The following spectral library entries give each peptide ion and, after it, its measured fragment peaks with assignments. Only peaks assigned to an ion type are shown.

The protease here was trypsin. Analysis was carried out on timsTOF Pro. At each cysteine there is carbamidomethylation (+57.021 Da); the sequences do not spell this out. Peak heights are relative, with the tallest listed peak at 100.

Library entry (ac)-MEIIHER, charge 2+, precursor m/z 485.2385
303.097: 9.1 <b2>
380.188: 6.5 <int IHE>
388.184: 7.5 <a3>
398.713: 7.7 <y6²⁺>
424.189: 40.2 <y3-NH3>
441.213: 92.1 <y3>
493.273: 7.8 <int EIIH>
537.274: 9.4 <y4-NH3>
554.299: 79.0 <y4>
650.353: 10.5 <y5-NH3>
667.380: 74.9 <y5>
778.416: 19.2 <y6-H2O>
796.421: 100.0 <y6>
Confidence in the match: 0.99

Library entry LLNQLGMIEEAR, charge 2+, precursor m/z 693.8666
469.269: 15.8 <b4>
486.223: 11.2 <y4-H2O>
504.233: 8.7 <y4>
617.320: 36.1 <y5>
684.849: 9.3 <p-H2O²⁺>
805.375: 100.0 <y7>
918.463: 55.2 <y8>
1046.522: 11.6 <y9>
1160.560: 14.3 <y10>
Confidence in the match: 0.99

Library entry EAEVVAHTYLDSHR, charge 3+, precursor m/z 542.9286
399.205: 77.4 <y3>
550.263: 56.9 <y9²⁺>
591.291: 27.1 <y10-NH3²⁺>
599.789: 61.4 <y10²⁺>
627.313: 16.0 <y5>
713.845: 36.9 <y12²⁺>
790.376: 78.2 <y6>
891.425: 100.0 <y7>
1028.477: 37.9 <y8>
Confidence in the match: 0.99